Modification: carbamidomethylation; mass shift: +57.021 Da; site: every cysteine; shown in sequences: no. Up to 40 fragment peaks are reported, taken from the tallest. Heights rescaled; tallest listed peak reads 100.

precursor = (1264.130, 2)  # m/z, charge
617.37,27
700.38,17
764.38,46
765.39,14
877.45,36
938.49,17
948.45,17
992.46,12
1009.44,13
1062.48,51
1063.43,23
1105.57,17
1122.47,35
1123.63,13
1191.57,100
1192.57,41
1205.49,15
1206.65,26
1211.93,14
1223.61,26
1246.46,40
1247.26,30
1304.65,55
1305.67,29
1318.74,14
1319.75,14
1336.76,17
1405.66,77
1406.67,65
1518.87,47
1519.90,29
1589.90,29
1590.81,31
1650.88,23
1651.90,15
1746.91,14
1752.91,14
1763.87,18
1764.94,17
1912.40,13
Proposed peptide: DIDGLFNYALTLENAIM(+15.99)TNVQR
Chance of being right: 99%
Molecular formula: C110H175N29O37S | Matched intensity: 90% | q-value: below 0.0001 | Residues the ladder does not order: D1-N7, T18-R22
Fragment assignments: 1191.57 y10+, 1405.66 y12+, 1406.67 y12+ M+1, 1304.65 y11+, 1062.48 y9+, 1518.87 y13+, 764.38 y6+, 1192.57 y10+ M+1, 877.45 y7+, 1122.47 b10+, 1590.81 y14+ M+1, 1589.90 y14+, 1305.67 y11+ M+1, 1519.90 y13+ M+1, 617.37 y5+, 1206.65 b11-NH3+ or y21++, 1223.61 b11+, 1650.88 b15+, 1063.43 y9+ M+1, 1763.87 b16+, 1336.76 b12+, 938.49 b8+, 1764.94 b16+ M+1, 948.45 y8+, 1105.57 b10-NH3+, 1205.49 b11-H2O+, 1651.90 b15+ M+1, 1319.75 b12-NH3+, 1746.91 b16-NH3+, 1752.91 y15+, 1318.74 b12-H2O+, 765.39 y6+ M+1, 1009.44 b9+, 1123.63 b10+ M+1, 992.46 b9-NH3+

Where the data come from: The sample analysed here came from Magallana gigas. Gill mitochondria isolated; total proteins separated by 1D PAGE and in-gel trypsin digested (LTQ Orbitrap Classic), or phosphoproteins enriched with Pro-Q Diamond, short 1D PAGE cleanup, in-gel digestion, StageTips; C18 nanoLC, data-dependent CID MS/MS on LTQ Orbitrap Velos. Experimental condition: material: gill mitochondria; extract: phosphoprotein-enriched mitochondrial proteins. enzyme=trypsin. Fragment m/z values are accurate only to about 0.5.